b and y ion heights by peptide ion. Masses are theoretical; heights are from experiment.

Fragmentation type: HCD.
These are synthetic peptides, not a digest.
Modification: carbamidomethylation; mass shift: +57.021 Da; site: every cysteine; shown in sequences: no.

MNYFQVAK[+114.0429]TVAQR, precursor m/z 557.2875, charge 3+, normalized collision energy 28
574.331 (100) (y5)
712.886 (71) (y11²⁺)
374.215 (63) (y3)
246.091 (59) (b2)
887.506 (53) (y7)
769.907 (44) (y12²⁺)
473.283 (42) (y4)
631.354 (41) (y10²⁺)
557.820 (35) (y9²⁺)
816.469 (33) (y6)
408.738 (30) (y6²⁺)
444.257 (30) (y7²⁺)
986.574 (26) (y8)
409.154 (22) (b3)
493.791 (15) (y8²⁺)
1114.633 (15) (y9)
175.119 (14) (y1)
303.178 (11) (y2)
684.281 (10) (b5)
783.349 (9) (b6)
556.222 (8) (b4)
854.387 (8) (b7)
1261.701 (5) (y10)

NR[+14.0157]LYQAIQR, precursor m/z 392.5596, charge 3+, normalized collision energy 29
487.299 (100) (y4)
398.251 (63) (b3)
561.314 (63) (b4)
416.262 (53) (y3)
303.178 (44) (y2)
175.119 (35) (y1)
285.167 (30) (b2)
689.373 (23) (b5)
760.410 (7) (b6)
281.161 (3) (b4²⁺)

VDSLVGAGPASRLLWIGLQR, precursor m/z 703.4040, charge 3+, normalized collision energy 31
797.962 (100) (y15²⁺)
847.497 (47) (y16²⁺)
733.933 (22) (y13²⁺)
302.135 (12) (b3)
769.452 (12) (y14²⁺)
947.555 (11) (y18²⁺)
415.219 (10) (b4)
705.422 (9) (y12²⁺)
215.103 (8) (b2)
1005.068 (7) (y19²⁺)
904.039 (5) (y17²⁺)
473.283 (3) (y4)
772.446 (3) (y6)
175.119 (2) (y1)
514.287 (2) (b5)
586.367 (1) (y5)

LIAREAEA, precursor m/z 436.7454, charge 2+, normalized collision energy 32
646.315 (100) (y6)
759.400 (27) (y7)
783.436 (11) (b7)
575.278 (10) (y5)
654.393 (8) (b6)
227.175 (7) (b2)
583.356 (4) (b5)
454.314 (2) (b4)

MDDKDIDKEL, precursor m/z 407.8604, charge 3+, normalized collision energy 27
545.767 (100) (y9²⁺)
488.253 (42) (y8²⁺)
504.266 (32) (y4)
132.102 (27) (y1)
732.377 (27) (y6)
430.740 (25) (y7²⁺)
389.239 (18) (y3)
617.350 (15) (y5)
247.075 (8) (b2)
261.145 (5) (y2)
860.472 (5) (y7)
833.335 (4) (b7)
362.102 (2) (b3)
481.218 (2) (b8²⁺)